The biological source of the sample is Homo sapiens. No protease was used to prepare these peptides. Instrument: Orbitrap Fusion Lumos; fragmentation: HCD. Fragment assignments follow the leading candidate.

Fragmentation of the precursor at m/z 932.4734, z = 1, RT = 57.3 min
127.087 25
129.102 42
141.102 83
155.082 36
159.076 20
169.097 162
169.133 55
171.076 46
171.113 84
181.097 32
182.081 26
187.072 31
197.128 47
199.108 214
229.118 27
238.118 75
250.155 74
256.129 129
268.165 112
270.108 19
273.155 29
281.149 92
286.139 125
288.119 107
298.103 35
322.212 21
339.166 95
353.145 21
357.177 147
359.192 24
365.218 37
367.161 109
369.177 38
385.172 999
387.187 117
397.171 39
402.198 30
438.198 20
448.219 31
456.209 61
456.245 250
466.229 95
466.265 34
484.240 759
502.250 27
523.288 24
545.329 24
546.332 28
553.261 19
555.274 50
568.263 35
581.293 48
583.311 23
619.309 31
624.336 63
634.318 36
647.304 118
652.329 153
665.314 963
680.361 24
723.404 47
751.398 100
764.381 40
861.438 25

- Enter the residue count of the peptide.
  It contains 9 residues.

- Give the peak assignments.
  141.10 a(2); 169.10 b(2); 182.08 y(1); 238.12 internal-PTG-H2O; 256.13 internal-PTG; 268.17 b(3); 270.11 internal-TGE-H2O; 281.15 y(2); 286.14 internal-GEV; 288.12 internal-TGE; 365.22 b(4); 385.17 internal-PTGE; 387.19 internal-TGEV; 466.27 b(5); 484.24 internal-PTGEV; 523.29 b(6); 568.26 y(5); 581.29 internal-PVPTGE; 624.34 a(7); 634.32 b(7)-H2O; 647.30 y(6)-H2O; 652.33 b(7); 665.31 y(6); 723.40 a(8); 751.40 b(8); 764.38 y(7); 861.44 y(8)

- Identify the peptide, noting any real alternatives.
  APVPTGEVY
Estimated confidence: 99%

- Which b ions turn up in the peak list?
  b2, b3, b4, b5, b6, b7 and b8.

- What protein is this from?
  Calnexin (CANX, P27824), residues 62 to 70.

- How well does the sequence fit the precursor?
  Against the calculated m/z of 932.4724, the error is +1.1 ppm.